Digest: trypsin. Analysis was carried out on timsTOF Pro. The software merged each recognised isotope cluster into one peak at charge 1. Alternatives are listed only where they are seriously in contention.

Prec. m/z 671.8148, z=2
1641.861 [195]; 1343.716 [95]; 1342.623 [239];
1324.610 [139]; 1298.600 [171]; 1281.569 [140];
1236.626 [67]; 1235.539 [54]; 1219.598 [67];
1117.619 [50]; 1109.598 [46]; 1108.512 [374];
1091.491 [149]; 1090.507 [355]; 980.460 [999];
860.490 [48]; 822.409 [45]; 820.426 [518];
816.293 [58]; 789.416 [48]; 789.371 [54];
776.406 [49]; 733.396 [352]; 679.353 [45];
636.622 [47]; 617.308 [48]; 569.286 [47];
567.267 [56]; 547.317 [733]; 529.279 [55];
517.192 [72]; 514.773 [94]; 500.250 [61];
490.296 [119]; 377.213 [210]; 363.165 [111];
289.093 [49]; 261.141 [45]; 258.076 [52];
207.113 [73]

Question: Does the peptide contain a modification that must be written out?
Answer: Yes. Present: carbamidomethylation on C4.

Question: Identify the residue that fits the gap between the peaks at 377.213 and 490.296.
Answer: The observed gap, 113.083, agrees with the residue mass of leucine or isoleucine (L/I), 113.084.

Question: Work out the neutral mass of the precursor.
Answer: 1341.615 Da, i.e. (m/z − 1.00728) × 2.

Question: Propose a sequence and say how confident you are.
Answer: AYQC[Carbamidomethyl]SWGLTTR
ID confidence: almost certain, 99%
Alternatives: nothing close

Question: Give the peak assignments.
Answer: [(377.21, "y3"), (490.30, "y4"), (547.32, "y5"), (733.40, "y6"), (820.43, "y7"), (980.46, "y8"), (1108.51, "y9"), (363.17, "b3"), (1090.51, "y9-H2O"), (1091.49, "y9-NH3"), (207.11, "a2"), (1342.62, "prec"), (289.09, "internal QC[Carbamidomethyl]")]